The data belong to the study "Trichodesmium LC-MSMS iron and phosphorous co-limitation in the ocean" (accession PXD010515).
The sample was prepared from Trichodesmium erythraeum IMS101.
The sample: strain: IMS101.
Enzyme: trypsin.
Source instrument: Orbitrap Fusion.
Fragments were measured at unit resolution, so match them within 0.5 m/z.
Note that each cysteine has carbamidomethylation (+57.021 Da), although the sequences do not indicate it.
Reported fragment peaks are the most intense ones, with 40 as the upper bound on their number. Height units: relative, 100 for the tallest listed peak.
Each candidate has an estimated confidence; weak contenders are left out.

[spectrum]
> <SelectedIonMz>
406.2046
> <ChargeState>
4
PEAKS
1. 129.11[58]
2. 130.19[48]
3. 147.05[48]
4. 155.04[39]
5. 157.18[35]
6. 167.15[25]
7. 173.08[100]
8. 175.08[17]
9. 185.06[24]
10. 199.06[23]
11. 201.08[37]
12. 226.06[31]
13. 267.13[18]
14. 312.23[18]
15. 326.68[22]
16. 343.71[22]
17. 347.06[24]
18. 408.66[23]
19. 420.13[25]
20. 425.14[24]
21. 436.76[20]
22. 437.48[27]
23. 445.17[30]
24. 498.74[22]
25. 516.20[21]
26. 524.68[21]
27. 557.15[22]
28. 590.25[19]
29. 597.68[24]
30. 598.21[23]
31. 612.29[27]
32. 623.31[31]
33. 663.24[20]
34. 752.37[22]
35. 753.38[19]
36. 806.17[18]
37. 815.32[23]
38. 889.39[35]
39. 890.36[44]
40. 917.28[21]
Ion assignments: {"y1": 147.05, "y3": 347.06, "y5": 623.31, "y5++": 312.23, "y6": 752.37, "y7": 889.39, "y7++": 445.17, "b2": 185.06, "y1-H2O": 129.11, "b2-H2O": 167.15, "a2": 157.18}
Leading candidate: IAEPQGHHEEFSIK [99%]
Calculated monoisotopic mass: 1620.7896 Da
Intensity explained: 30%
Backbone bonds with an ion: 6 of 13
From protein: Glutathione S-transferase-like (Tery_2440, Q112B9)
Residues: 122-135
Taxon: Trichodesmium erythraeum